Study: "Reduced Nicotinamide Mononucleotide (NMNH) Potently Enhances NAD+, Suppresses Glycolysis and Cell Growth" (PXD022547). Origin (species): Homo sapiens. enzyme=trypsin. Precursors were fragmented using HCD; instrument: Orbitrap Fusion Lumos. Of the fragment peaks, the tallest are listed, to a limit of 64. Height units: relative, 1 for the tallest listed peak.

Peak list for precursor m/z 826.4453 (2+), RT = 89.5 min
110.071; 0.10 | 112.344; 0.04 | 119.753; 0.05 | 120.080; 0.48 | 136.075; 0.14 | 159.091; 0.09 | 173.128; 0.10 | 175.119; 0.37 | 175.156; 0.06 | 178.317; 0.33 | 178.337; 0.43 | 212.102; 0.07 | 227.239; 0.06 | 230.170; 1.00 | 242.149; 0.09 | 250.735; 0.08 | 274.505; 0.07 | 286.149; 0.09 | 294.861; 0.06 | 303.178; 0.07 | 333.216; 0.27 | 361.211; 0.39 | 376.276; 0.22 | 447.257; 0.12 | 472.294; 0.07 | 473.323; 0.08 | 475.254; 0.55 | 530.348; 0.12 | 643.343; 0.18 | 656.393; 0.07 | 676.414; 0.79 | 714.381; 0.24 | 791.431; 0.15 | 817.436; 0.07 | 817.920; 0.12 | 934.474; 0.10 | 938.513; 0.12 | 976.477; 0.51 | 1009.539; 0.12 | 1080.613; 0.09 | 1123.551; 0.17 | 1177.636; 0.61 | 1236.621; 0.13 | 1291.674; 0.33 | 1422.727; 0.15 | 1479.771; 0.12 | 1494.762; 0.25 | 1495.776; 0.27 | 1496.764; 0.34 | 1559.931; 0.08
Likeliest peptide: (+229.16)-MNPAAFDFLLQR, probability 0.99
Modifications: a TMT 6/10/11-plex tag on the N-terminus
Elemental formula: C73[13C]4H119N18[15N]O19S
Intensity explained: 66%
Cleavages seen: 10 of 11
Order not fixed by the main ion series: P3-A4
Interpreted peaks: 175.12 -> y1 | 303.18 -> y2 | 676.41 -> y5 | 791.43 -> y6 | 938.51 -> y7 | 1009.54 -> y8 | 1177.64 -> y10 | 1291.67 -> y11 | 361.21 -> b1 | 475.25 -> b2 | 643.34 -> b4 | 714.38 -> b5 | 976.48 -> b7 | 1123.55 -> b8 | 1236.62 -> b9 | 286.15 -> y2-NH3 | 333.22 -> a1 | 447.26 -> a2 | 817.44 -> precursor-H2O++ | 817.92 -> precursor-NH3++ | 212.10 -> internal NP | 242.15 -> internal LQ | 120.08 -> imm. F | 230.17 -> cleaved tag